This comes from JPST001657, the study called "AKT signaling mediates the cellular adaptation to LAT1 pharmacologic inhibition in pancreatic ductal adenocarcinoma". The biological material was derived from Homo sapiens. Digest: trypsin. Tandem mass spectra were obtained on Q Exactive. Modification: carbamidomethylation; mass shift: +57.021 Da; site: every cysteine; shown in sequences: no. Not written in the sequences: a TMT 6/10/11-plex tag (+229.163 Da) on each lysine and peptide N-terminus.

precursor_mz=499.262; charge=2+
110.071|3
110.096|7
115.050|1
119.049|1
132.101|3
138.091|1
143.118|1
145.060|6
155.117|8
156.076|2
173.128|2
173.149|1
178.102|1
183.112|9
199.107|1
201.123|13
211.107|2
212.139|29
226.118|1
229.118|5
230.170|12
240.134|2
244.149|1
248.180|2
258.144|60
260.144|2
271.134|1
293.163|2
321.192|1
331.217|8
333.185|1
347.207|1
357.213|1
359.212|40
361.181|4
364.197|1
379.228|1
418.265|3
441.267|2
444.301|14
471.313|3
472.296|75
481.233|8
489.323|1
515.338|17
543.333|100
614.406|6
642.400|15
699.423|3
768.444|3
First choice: ELAVGS(+79.97)L
Confidence: confident
Other contenders: nothing close
Modified residues: phosphorylation on S6
Molecular formula: C38[13C]4H74N8[15N]O16P
Calculated mass: 996.5096 Da
Explained intensity: 75%
Bonds covered: 6 of 6
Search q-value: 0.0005
Order taken from the database: none
Assignments: {"132.101": "y1", "201.123": "y2-98", "230.170": "cleaved tag", "258.144": "y3-98", "331.217": "a1", "357.213": "y4-98", "359.212": "b1", "444.301": "a2", "472.296": "b2", "515.338": "a3", "543.333": "b3", "614.406": "a4", "642.400": "b4", "699.423": "b5", "768.444": "b6-98"}